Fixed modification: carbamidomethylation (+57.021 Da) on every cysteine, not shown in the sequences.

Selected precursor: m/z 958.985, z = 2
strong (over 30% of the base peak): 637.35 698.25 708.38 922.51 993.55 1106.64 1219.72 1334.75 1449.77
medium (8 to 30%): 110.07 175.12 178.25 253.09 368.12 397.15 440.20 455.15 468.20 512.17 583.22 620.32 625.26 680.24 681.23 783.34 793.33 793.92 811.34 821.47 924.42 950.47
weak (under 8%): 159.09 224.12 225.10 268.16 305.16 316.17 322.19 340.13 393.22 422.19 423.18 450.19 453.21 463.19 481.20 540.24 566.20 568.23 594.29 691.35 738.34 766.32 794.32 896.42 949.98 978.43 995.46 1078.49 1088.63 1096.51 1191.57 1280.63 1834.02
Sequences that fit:
* WGSHDDILATLAPFAFR [99%]
Intensity explained: 88%
Bonds covered: 13 of 16
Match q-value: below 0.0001
Residues the ladder does not order: W1-S3, P13-F14
Assignments: 110.07 is imm H, 159.09 is imm W, 175.12 is y1, 225.10 is internal SH, 253.09 is internal HD, 305.16 is y2-NH3, 316.17 is internal APF, 322.19 is y2, 340.13 is internal SHD, 368.12 is internal HDD, 393.22 is y3, 397.15 is internal GSHD, 440.20 is a4, 450.19 is b4-H2O, 455.15 is internal SHDD, 468.20 is b4, 481.20 is internal HDDI, 583.22 is b5, 620.32 is y5-NH3, 637.35 is y5, 680.24 is b6-H2O, 691.35 is y6-NH3, 698.25 is b6, 708.38 is y6, 783.34 is a7, 793.33 is b7-H2O, 793.92 is y14++, 811.34 is b7, 821.47 is y7, 896.42 is a8, 922.51 is y8, 924.42 is b8, 949.98 is precursor-H2O++, 950.47 is precursor-NH3++, 993.55 is y9, 995.46 is b9, 1078.49 is b10-H2O, 1088.63 is y10-H2O, 1096.51 is b10, 1106.64 is y10, 1191.57 is b11-H2O, 1219.72 is y11, 1280.63 is b12, 1334.75 is y12, 1449.77 is y13

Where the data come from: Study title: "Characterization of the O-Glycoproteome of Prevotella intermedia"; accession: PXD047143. Sample origin: Prevotella intermedia ATCC 25611 = DSM 20706. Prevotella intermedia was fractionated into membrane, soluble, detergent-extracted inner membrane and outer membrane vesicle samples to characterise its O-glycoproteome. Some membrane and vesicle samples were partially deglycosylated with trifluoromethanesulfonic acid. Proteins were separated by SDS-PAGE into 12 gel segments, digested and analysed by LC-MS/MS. Recorded for this sample: strain: ATCC 25611. Enzyme used for proteolysis: trypsin. Instrument for these spectra: Orbitrap Fusion Lumos.